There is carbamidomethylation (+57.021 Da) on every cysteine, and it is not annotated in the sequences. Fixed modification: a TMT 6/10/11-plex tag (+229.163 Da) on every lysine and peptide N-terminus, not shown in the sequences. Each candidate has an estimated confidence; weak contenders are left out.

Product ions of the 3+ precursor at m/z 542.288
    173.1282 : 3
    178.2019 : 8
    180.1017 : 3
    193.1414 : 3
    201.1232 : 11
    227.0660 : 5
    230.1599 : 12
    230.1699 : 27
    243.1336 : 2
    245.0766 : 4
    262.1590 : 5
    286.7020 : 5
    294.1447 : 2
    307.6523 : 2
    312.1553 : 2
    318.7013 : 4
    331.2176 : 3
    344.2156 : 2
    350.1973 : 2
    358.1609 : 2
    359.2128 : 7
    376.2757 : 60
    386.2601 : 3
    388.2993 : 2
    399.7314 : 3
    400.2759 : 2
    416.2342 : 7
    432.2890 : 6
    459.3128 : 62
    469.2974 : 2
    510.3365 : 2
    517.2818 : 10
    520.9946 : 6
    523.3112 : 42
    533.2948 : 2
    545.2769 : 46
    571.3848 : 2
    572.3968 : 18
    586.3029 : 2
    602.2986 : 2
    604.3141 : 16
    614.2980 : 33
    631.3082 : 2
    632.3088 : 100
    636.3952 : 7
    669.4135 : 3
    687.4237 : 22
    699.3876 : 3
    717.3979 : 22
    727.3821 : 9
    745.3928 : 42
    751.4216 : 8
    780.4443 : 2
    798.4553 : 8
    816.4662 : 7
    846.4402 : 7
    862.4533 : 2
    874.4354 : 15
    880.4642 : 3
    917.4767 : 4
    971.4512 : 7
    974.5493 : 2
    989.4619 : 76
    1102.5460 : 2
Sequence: EGESLEDLM(+15.99)K (99%)
Formula: C63[13C]8H119N13[15N]2O25S | Explained intensity: 90% | Cleavages seen: 9 of 9 | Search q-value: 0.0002 | Measured neutral mass: 1623.842 Da
Interpreted peaks: 173.1282 int. SL-CO | 201.1232 int. SL | 227.0660 int. ED-H2O | 230.1599 y2-CH4SO^2+ | 230.1699 tag ion | 243.1336 int. LE | 245.0766 int. ED | 262.1590 y2^2+ | 286.7020 y3-CH4SO^2+ | 318.7013 y3^2+ | 331.2176 a1 | 358.1609 int. LED | 359.2128 b1 | 376.2757 y1 | 416.2342 b2 | 459.3128 y2-CH4SO | 517.2818 a3 | 523.3112 y2 | 545.2769 b3 | 572.3968 y3-CH4SO | 604.3141 a4 | 614.2980 b4-H2O | 632.3088 b4 | 636.3952 y3 | 687.4237 y4-CH4SO | 717.3979 a5 | 727.3821 b5-H2O | 745.3928 b5 | 751.4216 y4 | 816.4662 y5-CH4SO | 846.4402 a6 | 862.4533 y5-H2O | 874.4354 b6 | 880.4642 y5 | 971.4512 b7-H2O | 989.4619 b7 | 1102.5460 b8

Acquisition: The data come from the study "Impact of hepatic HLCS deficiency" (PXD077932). Species of origin: Mus musculus. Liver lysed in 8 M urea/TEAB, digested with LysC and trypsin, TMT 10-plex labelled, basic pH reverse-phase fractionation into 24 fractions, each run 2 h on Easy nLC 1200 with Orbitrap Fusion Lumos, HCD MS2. For digestion, trypsin was used. Spectra from Orbitrap Fusion Lumos, fragmentation method HCD.